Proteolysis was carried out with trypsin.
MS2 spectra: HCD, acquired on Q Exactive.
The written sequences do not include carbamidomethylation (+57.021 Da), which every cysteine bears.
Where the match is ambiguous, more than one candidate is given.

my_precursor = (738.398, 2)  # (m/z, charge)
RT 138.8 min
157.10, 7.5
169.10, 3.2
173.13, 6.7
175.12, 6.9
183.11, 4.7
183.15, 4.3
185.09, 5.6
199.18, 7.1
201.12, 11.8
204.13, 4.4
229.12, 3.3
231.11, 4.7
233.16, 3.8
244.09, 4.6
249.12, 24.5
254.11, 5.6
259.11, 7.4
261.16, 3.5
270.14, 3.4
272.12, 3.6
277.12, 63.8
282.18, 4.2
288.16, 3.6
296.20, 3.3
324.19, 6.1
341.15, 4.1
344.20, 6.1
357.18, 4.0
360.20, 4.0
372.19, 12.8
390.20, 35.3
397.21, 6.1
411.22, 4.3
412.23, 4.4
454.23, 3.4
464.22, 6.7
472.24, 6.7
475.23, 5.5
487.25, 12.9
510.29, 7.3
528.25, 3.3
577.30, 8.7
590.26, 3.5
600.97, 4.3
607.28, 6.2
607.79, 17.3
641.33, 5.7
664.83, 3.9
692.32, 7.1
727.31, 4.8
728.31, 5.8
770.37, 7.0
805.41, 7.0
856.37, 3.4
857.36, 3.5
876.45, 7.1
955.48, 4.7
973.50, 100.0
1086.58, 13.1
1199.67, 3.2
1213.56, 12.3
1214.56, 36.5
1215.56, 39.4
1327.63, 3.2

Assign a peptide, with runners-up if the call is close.
EFIIPAIDLMEGK, very likely

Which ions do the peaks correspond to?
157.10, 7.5 none
169.10, 3.2 internal PA
173.13, 6.7 none
175.12, 6.9 none
183.11, 4.7 none
183.15, 4.3 none
185.09, 5.6 none
199.18, 7.1 none
201.12, 11.8 internal ID-CO
204.13, 4.4 y2
229.12, 3.3 internal ID
231.11, 4.7 none
233.16, 3.8 internal FI-CO
244.09, 4.6 none
249.12, 24.5 a2
254.11, 5.6 none
259.11, 7.4 b2-H2O
261.16, 3.5 internal FI
270.14, 3.4 none
272.12, 3.6 none
277.12, 63.8 b2
282.18, 4.2 internal IPA
288.16, 3.6 none
296.20, 3.3 none
324.19, 6.1 none
341.15, 4.1 none
344.20, 6.1 none
357.18, 4.0 none
360.20, 4.0 none
372.19, 12.8 b3-H2O
390.20, 35.3 b3
397.21, 6.1 internal PAID
411.22, 4.3 none
412.23, 4.4 none
454.23, 3.4 none
464.22, 6.7 y4
472.24, 6.7 none
475.23, 5.5 none
487.25, 12.9 y9(2+)
510.29, 7.3 internal PAIDL
528.25, 3.3 none
577.30, 8.7 y5
590.26, 3.5 none
600.97, 4.3 none
607.28, 6.2 none
607.79, 17.3 none
641.33, 5.7 internal PAIDLM
664.83, 3.9 none
692.32, 7.1 y6
727.31, 4.8 none
728.31, 5.8 none
770.37, 7.0 none
805.41, 7.0 y7
856.37, 3.4 none
857.36, 3.5 none
876.45, 7.1 y8
955.48, 4.7 y9-H2O
973.50, 100.0 y9
1086.58, 13.1 y10
1199.67, 3.2 y11
1213.56, 12.3 none
1214.56, 36.5 none
1215.56, 39.4 none
1327.63, 3.2 none

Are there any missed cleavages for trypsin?
No, none.

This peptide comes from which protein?
1-(5-phosphoribosyl)-5-[(5-phosphoribosylamino)methylideneamino] imidazole-4-carboxamide isomerase (hisA, O67328), residues 5 to 17.

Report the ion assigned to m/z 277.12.
The m/z 277.12 peak is b2, meaning the first 2 residues (EF), charge 1+.

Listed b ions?
b2 and b3.